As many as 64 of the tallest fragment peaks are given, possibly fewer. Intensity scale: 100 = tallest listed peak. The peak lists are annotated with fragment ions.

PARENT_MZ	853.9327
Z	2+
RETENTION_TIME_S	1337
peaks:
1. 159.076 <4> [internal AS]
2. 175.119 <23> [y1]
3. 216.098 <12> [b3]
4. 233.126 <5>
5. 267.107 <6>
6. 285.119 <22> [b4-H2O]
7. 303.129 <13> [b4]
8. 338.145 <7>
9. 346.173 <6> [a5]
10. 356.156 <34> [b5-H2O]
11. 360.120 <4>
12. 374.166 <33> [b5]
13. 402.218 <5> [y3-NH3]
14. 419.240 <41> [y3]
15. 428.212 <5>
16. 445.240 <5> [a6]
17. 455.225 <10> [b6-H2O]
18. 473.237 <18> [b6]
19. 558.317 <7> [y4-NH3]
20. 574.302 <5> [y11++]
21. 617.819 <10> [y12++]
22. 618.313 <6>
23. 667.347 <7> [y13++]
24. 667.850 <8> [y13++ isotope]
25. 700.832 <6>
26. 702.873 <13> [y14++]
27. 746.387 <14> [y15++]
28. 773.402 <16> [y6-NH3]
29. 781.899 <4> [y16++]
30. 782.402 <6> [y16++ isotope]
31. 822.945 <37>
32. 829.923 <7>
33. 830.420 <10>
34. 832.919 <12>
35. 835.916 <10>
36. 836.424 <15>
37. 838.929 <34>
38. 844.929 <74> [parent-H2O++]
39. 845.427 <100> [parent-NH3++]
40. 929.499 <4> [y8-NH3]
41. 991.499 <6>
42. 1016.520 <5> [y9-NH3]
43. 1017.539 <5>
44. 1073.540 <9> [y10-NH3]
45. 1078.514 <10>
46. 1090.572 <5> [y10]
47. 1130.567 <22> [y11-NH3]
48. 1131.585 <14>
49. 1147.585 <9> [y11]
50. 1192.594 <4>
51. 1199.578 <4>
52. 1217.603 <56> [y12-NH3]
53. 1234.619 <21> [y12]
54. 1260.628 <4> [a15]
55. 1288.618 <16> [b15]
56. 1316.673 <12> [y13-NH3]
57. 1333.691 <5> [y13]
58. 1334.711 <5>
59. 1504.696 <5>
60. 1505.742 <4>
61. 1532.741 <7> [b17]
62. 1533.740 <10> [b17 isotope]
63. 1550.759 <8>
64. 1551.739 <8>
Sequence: SGASAVSGGSGVSQRPFR, probability 0.99
Mods: none | Molecular formula: C70H115N25O25 | Cleavages seen: 9 of 17

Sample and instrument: Dissociation method: HCD. Sample: chemically synthesised peptides.